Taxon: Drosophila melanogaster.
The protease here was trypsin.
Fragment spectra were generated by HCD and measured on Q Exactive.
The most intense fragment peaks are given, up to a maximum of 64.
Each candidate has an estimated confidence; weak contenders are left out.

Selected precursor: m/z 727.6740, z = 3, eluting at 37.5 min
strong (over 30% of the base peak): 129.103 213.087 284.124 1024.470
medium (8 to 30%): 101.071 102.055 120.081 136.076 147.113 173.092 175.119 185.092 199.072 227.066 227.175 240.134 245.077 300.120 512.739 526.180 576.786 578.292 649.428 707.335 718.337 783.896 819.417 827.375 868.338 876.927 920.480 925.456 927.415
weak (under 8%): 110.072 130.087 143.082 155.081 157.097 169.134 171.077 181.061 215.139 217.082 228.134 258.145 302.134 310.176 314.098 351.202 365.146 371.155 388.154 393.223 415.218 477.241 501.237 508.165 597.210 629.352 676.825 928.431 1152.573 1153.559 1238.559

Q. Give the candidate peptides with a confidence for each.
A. EDSPDALTAEKPGYETGSSAR
Confidence: good

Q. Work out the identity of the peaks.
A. 102.055 (a1), 136.076 (imm(Y)), 155.081 (internal PG), 157.097 (internal SP-CO), 173.092 (internal TA), 175.119 (y1), 185.092 (internal SP), 213.087 (internal PD), 215.139 (internal LT), 217.082 (a2), 227.066 (b2-H2O), 240.134 (internal EK-H2O), 245.077 (b2), 258.145 (internal EK), 284.124 (internal PDA), 300.120 (internal DSP), 302.134 (internal TAE), 314.098 (b3-H2O), 371.155 (internal SPDA), 415.218 (internal LTAE), 477.241 (y5), 512.739 (y10++), 526.180 (b5-H2O), 576.786 (y11++), 578.292 (y6), 597.210 (b6-H2O), 676.825 (y13++), 707.335 (y7), 718.337 (y14-H2O++), 783.896 (y15++), 819.417 (y16++), 876.927 (y17++), 925.456 (y18++), 927.415 (y9), 1024.470 (y10), 1152.573 (y11)

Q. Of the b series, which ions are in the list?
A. b2.

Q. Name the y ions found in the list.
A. y1, y5, y6, y7, y9, y10, y11, y13, y15, y16, y17 and y18.

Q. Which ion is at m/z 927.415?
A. The ion observed at m/z 927.415 is y9. It represents the last 9 residues (GYETGSSAR), charge 1+.